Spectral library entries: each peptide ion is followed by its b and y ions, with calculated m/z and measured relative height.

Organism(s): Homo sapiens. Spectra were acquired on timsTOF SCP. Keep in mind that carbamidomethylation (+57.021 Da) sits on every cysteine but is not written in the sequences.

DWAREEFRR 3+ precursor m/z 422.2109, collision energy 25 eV
787.337 <67> = b6+
658.294 <81> = b5+
607.331 <51> = y4+
575.299 <58> = y8++
545.757 <87> = b8++
529.252 <53> = b4+
482.260 <100> = y7++
478.288 <53> = y3+
446.741 <77> = y6++
368.690 <92> = y5++
304.169 <75> = y4++
302.114 <61> = b2+
239.648 <73> = y3++

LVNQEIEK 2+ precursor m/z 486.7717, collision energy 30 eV
859.452 <30> = y7+
760.384 <100> = y6+
646.341 <31> = y5+
584.304 <16> = b5+
518.282 <31> = y4+
389.239 <88> = y3+
327.203 <25> = b3+
276.155 <37> = y2+

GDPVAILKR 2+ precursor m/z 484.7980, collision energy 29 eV
796.540 <13> = y7+
699.488 <25> = y6+
600.419 <100> = y5+
553.298 <8> = b6+
529.382 <32> = y4+
440.214 <18> = b5+
416.298 <16> = y3+
303.214 <15> = y2+
270.108 <14> = b3+

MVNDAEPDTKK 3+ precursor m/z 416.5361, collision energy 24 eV
1017.485 <13> = y9+
903.442 <21> = y8+
788.415 <48> = y7+
717.378 <33> = y6+
588.335 <100> = y5+
558.780 <28> = y10++
531.223 <35> = b5+
509.246 <52> = y9++
491.282 <40> = y4+
460.186 <46> = b4+
452.225 <44> = y8++
376.255 <38> = y3+
345.159 <37> = b3+
294.671 <51> = y5++
275.208 <35> = y2+
231.116 <34> = b2+

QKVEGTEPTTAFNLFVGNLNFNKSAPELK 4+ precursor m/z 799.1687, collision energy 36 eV
1147.611 <25> = y10+
1142.569 <51> = b11+
1033.568 <34> = y9+
1026.549 <54> = y18++
970.484 <36> = b9+
967.486 <32> = b18++
953.015 <52> = y17++
895.994 <12> = y16++
839.452 <59> = y15++
772.384 <43> = b7+
765.917 <33> = y14++
758.886 <36> = b14++
716.383 <51> = y13++
702.344 <48> = b13++
645.322 <54> = b12++
574.309 <72> = y10++
571.788 <79> = b11++
536.269 <100> = b10++
485.272 <19> = b4+

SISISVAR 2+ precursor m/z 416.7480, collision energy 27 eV
745.457 <2> = y7+
632.373 <100> = y6+
545.341 <19> = y5+
432.257 <31> = y4+
345.224 <6> = y3+
288.155 <8> = b3+
246.156 <1> = y2+

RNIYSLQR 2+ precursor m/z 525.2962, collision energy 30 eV
893.484 <46> = y7+
875.473 <27> = b7+
779.441 <73> = y6+
747.415 <55> = b6+
666.357 <48> = y5+
634.331 <74> = b5+
547.299 <67> = b4+
503.294 <18> = y4+
416.262 <100> = y3+
384.235 <49> = b3+

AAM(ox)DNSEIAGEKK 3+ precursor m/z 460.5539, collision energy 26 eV
1090.537 <82> = y10+
861.468 <50> = y8+
774.436 <20> = y7+
735.261 <76> = b7+
654.809 <85> = y12++
645.393 <73> = y6+
606.219 <28> = b6+
532.309 <100> = y5+
461.272 <46> = y4+
405.144 <42> = b4+
404.250 <79> = y3+

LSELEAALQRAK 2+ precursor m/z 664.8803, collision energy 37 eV
999.595 <36> = y9+
886.510 <59> = y8+
827.451 <46> = b8+
757.468 <54> = y7+
686.431 <85> = y6+
643.330 <48> = b6+
615.394 <66> = y5+
502.310 <39> = y4+
374.251 <100> = y3+
330.166 <42> = b3+

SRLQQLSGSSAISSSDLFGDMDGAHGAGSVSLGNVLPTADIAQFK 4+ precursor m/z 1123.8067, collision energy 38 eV
1460.181 <65> = b30++
1373.742 <42> = y13+
1228.616 <82> = y25++
1103.609 <34> = y10+
990.525 <76> = y9+
932.974 <76> = b18++
813.458 <39> = b7+
792.425 <41> = y7+
726.426 <100> = b6+
687.375 <94> = y13++
658.864 <76> = y12++
495.766 <88> = y9++
493.277 <62> = y4+